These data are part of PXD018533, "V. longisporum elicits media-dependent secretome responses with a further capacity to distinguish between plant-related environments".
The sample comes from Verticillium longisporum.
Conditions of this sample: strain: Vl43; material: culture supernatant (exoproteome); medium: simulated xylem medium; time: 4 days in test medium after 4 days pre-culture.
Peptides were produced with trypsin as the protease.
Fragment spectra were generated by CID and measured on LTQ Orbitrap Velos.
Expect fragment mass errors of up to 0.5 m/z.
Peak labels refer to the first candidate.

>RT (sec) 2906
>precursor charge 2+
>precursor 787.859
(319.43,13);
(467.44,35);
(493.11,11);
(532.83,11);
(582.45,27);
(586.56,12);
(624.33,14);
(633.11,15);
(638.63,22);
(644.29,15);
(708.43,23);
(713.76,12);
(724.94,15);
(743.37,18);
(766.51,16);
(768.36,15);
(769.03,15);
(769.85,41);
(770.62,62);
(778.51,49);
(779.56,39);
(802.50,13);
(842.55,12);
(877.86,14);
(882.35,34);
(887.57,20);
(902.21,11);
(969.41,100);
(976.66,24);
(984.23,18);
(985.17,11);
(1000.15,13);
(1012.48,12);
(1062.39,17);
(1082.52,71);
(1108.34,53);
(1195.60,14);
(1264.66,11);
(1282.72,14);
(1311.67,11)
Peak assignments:
mz,ion
467.44,y3
582.45,y4
768.36,y5
882.35,y6
969.41,y7
1082.52,y8
1195.60,y9
1282.72,y10
493.11,b4
1108.34,b9
1264.66,y10-H2O
778.51,precursor-H2O++
Top hit: YESILSNWDYER [0.99]
Mods: none
Explained intensity: 46%
Cleavages seen: 8 of 11
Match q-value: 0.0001
Measured neutral mass: 1573.703 Da